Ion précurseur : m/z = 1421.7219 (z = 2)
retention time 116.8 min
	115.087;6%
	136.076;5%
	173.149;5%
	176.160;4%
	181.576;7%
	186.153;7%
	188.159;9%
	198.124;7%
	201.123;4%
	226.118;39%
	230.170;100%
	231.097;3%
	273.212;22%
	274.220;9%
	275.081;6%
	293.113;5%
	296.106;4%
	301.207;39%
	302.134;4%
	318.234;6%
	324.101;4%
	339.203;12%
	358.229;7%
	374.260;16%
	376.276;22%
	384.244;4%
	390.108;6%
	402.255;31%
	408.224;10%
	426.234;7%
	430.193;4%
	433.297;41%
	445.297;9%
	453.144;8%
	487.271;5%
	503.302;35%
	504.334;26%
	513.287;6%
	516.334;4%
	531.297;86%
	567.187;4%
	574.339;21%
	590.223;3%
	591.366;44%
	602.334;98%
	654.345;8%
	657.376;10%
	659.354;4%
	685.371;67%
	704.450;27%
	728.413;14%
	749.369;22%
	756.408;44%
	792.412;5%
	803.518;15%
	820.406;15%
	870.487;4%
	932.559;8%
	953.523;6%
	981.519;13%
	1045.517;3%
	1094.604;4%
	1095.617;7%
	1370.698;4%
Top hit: (+229.16)-ATEAM(+15.99)APQLSLDNC(+57.02)YEVLSAGK(+229.16) - near certain
PTMs: a TMT 6/10/11-plex tag on the N-terminus, oxidation on M5, carbamidomethylation on C14 and a TMT 6/10/11-plex tag on K22
Calculated monoisotopic mass: 2841.4294 Da
Bonds covered: 15 of 21
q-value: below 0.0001
Protein's organism: Mus musculus
Neutral mass: 2841.429 Da
Order taken from the database: P7-Q8, L9-C14
Identified fragments: 230.170 = tag ion, 602.334 = b4, 531.297 = b3, 685.371 = b5-CH4SO, 756.408 = b6-CH4SO, 591.366 = y4, 433.297 = y2, 226.118 = int. PQ, 301.207 = b1, 503.302 = a3, 402.255 = b2, 704.450 = y5, 504.334 = y3, 376.276 = y1, 273.212 = a1, 749.369 = b5, 574.339 = y4-NH3, 374.260 = a2, 820.406 = b6, 803.518 = y6, 981.519 = b8-CH4SO, 339.203 = int. PQL, 654.345 = int. PQLSLD, 932.559 = y7, 453.144 = int. C(+57.02)YE, 1095.617 = y8, 426.234 = int. PQLS, 198.124 = int. PQ-CO, 513.287 = b3-H2O, 390.108 = int. DNC(+57.02), 275.081 = int. NC(+57.02), 136.076 = imm(Y), 792.412 = a6, 293.113 = int. YE, 384.244 = b2-H2O, 296.106 = int. C(+57.02)Y-CO, 1094.604 = b9-CH4SO, 302.134 = int. TEA, 201.123 = int. LS, 324.101 = int. C(+57.02)Y, 567.187 = int. NC(+57.02)YE, 430.193 = int. SLDN, 1045.517 = b8, 231.097 = int. TE

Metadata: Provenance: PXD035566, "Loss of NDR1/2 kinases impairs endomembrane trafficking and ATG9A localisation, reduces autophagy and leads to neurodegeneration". The sample was obtained from Mus musculus. Proteins were proteolysed with trypsin. The measurements used Orbitrap Eclipse as the mass spectrometer and HCD for fragmentation.